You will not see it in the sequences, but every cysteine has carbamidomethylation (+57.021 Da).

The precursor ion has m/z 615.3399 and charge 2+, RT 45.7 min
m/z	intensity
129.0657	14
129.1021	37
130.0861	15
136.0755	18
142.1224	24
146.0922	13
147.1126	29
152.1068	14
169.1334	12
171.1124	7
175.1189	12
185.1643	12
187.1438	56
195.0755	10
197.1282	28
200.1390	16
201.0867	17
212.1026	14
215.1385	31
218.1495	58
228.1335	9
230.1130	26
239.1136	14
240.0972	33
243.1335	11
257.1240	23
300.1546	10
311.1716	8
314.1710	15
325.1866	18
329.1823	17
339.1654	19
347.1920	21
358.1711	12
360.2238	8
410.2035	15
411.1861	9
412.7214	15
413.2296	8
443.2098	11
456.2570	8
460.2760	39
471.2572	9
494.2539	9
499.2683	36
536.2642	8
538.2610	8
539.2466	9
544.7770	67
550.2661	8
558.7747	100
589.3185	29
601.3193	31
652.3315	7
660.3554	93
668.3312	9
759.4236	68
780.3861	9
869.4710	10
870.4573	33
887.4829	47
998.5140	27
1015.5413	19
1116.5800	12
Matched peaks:
- y(6), 660.3554
- y(7), 759.4236
- y(2), 218.1495
- a(2), 187.1438
- y(8), 887.4829
- y(4), 460.2760
- y(1)-H2O, 129.1021
- y(9)-H2O 2+, 499.2683
- y(8)-NH3, 870.4573
- b(2), 215.1385
- y(5), 589.3185
- y(1), 147.1126
- b(2)-H2O, 197.1282
- y(9)-NH3, 998.5140
- int. TQ, 230.1130
- int. QQ, 257.1240
- y(3), 347.1920
- y(9), 1015.5413
- b(3)-H2O, 325.1866
- y(3)-H2O, 329.1823
- int. AE, 201.0867
- y(2)-H2O, 200.1390
- y(1)-NH3, 130.0861
- int. AEL, 314.1710
- int. TQ-H2O, 212.1026
- int. TQQ, 358.1711
- y(10), 1116.5800
- int. AELE, 443.2098
- int. EL, 243.1335
- int. VAE, 300.1546
- y(8)-H2O, 869.4710
- b(4), 471.2572
- int. QV, 228.1335
- int. VA, 171.1124
Peptide: LTQQVAELEAK, probability 0.99
PTMs: none
Elemental formula: C53H92N14O19
Theoretical neutral mass: 1228.6663 Da
Share of listed intensity explained: 63%
Bond coverage: 10 of 10
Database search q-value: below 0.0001
From protein: Protein GrpE (grpE, Q1LPN6)
Residues: 32-42
Organism: Cupriavidus metallidurans
Stretches of unproven order: none

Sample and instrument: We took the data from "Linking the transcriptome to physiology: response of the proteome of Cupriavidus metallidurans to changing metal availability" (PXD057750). The specimen is from Cupriavidus metallidurans CH34. The sample: medium: Tris-buffered mineral salt medium with sodium gluconate. Proteolytic enzyme: trypsin. Spectra from Orbitrap Exploris 480, fragmentation method HCD.